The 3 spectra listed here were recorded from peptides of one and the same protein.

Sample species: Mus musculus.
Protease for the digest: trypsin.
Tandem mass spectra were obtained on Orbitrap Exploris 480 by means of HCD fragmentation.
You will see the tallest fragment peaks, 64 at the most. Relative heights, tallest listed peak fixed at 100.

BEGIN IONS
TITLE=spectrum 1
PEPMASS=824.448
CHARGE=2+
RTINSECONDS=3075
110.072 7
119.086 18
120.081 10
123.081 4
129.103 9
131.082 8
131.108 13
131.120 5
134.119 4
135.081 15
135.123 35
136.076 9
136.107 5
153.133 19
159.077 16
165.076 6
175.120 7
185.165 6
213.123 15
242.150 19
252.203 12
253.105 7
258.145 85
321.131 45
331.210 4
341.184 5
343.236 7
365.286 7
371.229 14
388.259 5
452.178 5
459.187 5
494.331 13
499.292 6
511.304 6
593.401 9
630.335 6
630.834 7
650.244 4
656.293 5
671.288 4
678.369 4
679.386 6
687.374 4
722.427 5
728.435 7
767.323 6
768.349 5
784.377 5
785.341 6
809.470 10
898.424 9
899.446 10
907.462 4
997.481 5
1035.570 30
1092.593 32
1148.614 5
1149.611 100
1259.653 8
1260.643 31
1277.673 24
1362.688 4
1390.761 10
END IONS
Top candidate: TGVLQGGPESEVEIVK[Label:13C(6)] - 99%
Annotated peaks:
mz,ion
153.133,y1 +K[Label:13C(6)]
252.203,y2 +V
365.286,y3 +I
494.331,y4 +E
593.401,y5 +V
722.427,y6 +E
809.470,y7 +S
1035.570,y9 +PE
1092.593,y10 +G
1149.611,y11 +G
1277.673,y12 +Q
1390.761,y13 +L
159.077,b2 +TG
258.145,b3 +V
371.229,b4 +L
499.292,b5 +Q
135.123,y1-H2O
136.107,y1-NH3
1259.653,y12-H2O
1260.643,y12-NH3
630.335,y12-H2O^2
630.834,y12-NH3^2
687.374,y13-NH3^2
131.082,a2
343.236,a4
242.150,internal LQ
671.288,internal PESEVE

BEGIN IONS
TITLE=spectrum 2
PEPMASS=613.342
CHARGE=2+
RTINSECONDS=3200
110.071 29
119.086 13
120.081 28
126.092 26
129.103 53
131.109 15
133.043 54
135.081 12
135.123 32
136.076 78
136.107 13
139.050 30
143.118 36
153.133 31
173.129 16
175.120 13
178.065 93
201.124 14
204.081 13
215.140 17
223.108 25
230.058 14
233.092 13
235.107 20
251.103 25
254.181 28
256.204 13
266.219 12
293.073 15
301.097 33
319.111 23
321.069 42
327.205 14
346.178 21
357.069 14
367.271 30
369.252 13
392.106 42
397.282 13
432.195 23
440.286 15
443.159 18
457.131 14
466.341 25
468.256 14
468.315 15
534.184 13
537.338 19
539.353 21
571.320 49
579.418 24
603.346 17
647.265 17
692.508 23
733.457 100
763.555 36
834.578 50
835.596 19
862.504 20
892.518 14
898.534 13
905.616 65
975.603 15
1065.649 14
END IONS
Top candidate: C[Carbamidomethyl]C[Carbamidomethyl]AAAIIVLTK[Label:13C(6)] - 99%
Annotated peaks:
mz,ion
153.133,y1 +K[Label:13C(6)]
254.181,y2 +T
367.271,y3 +L
579.418,y5 +IV
692.508,y6 +I
834.578,y8 +AA
905.616,y9 +A
1065.649,y10 +C[Carbamidomethyl]
321.069,b2 +C[Carbamidomethyl]C[Carbamidomethyl]
392.106,b3 +A
534.184,b5 +AA
647.265,b6 +I
135.123,y1-H2O
136.107,y1-NH3
133.043,a1
293.073,a2
327.205,internal AAAI
369.252,internal AAII
397.282,internal AIIV

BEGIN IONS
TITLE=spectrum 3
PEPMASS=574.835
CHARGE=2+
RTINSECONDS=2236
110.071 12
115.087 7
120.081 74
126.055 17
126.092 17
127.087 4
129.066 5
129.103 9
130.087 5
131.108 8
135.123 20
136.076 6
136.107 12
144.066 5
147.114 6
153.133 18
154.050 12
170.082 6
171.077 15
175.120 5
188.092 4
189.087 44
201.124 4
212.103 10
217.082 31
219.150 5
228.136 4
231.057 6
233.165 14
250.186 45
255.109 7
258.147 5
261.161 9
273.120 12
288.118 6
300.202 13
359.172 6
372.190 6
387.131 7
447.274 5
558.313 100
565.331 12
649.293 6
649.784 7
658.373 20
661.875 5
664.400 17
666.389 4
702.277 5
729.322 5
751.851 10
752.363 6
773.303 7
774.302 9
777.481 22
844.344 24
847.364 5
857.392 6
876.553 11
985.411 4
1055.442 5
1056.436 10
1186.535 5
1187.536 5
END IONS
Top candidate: GSQVLVTVDPK[Label:13C(6)] - 99%
Annotated peaks:
mz,ion
153.133,y1 +K[Label:13C(6)]
250.186,y2 +P
565.331,y5 +TVD
664.400,y6 +V
777.481,y7 +L
876.553,y8 +V
273.120,b3 +GSQ
372.190,b4 +V
135.123,y1-H2O
136.107,y1-NH3
255.109,b3-H2O

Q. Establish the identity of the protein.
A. Pyruvate kinase PKLR (Pklr, P53657).

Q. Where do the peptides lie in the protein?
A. TGVLQGGPESEVEIVK (164-179), GSQVLVTVDPK (180-190), CCAAAIIVLTK (466-476).

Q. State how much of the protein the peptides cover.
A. They cover 38 of 574 residues (7%).